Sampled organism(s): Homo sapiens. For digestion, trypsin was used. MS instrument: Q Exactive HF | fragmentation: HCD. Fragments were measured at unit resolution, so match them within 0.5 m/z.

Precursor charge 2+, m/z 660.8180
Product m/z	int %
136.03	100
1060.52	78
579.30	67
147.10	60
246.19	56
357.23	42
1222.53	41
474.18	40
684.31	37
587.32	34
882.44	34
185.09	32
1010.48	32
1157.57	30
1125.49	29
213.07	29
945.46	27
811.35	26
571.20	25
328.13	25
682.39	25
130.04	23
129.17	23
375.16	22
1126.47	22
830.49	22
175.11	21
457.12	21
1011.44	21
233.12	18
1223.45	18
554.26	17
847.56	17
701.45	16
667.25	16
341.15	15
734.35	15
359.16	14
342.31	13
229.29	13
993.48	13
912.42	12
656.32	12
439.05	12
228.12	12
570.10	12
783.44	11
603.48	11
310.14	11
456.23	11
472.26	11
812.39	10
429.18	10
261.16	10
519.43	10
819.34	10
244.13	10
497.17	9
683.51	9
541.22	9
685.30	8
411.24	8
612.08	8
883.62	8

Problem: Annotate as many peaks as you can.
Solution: {"y1+ +K": 147.10, "y2+ +V": 246.19, "y3+ +E": 375.16, "y4+ +V": 474.18, "y5+ +L": 587.32, "y6+ +N": 701.45, "y7+ +E": 830.49, "y8+ +D": 945.46, "y9+ +D": 1060.52, "y10+ +P": 1157.57, "y10++": 579.30, "b2+ +YP": 261.16, "b6+": 734.35, "y1-H2O+": 129.17, "y1-NH3+": 130.04, "y2-H2O+": 228.12, "y3-H2O+": 357.23, "y4-H2O+": 456.23, "a2+": 233.12, "a7+": 819.34}

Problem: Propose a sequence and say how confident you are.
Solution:
  YPDDENLVEVK - 99%

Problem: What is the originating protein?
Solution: Puromycin-sensitive aminopeptidase-like protein (NPEPPSL1, A6NEC2), residues 224 to 234; the same sequence is also encoded elsewhere (other genes: 1).

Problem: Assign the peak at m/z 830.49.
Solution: The peak at m/z 830.49 is the ion y7+, which here means the last 7 residues (ENLVEVK), charge 1+.

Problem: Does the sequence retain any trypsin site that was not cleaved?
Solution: Missed cleavages: none.

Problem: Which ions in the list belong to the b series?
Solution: b2 and b6.